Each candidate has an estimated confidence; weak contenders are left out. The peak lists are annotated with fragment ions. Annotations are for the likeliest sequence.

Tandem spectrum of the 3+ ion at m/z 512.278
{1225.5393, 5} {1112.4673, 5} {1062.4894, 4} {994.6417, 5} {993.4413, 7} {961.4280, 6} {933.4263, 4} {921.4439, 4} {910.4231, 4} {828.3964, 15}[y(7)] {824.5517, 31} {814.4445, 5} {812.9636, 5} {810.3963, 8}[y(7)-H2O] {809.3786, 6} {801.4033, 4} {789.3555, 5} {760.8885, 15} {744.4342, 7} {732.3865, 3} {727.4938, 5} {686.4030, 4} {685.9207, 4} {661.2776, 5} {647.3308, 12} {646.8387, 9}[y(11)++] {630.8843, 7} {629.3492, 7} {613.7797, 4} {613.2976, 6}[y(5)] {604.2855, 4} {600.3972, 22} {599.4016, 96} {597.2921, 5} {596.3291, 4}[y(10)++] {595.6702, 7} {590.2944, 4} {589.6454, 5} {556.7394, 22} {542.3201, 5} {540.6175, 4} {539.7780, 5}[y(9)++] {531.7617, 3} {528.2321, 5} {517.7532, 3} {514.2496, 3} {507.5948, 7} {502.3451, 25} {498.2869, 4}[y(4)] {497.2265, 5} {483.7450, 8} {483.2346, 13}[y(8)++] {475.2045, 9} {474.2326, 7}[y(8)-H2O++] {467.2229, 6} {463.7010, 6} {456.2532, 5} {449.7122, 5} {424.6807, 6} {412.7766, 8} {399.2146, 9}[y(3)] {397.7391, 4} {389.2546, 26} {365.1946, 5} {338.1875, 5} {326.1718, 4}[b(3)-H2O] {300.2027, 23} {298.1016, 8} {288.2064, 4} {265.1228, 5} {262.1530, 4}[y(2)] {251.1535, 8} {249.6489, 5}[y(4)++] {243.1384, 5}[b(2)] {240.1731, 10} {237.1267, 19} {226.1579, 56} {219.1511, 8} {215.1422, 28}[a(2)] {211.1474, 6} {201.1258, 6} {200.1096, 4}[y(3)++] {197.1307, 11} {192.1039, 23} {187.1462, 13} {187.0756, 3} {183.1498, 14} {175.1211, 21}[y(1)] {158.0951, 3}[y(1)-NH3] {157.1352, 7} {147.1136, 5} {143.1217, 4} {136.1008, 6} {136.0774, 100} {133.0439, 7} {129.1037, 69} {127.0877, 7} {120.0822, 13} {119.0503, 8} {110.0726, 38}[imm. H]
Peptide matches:
  ELTILHTNDVHSR - 95%
Modifications: none | Molecular formula: C65H107N21O22 | Theoretical neutral mass: 1533.7900 Da | Share of listed intensity explained: 17% | Species: Homo sapiens | Residues whose order the peaks leave open: E1-L2, T7-N8

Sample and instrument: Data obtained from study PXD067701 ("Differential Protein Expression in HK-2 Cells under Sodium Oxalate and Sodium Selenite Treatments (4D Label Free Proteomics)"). Organism of origin: Homo sapiens. Conditions of this sample: strain: HK-2; material: cells. Proteins were subjected to digestion with trypsin. Acquisition: HCD on Q Exactive.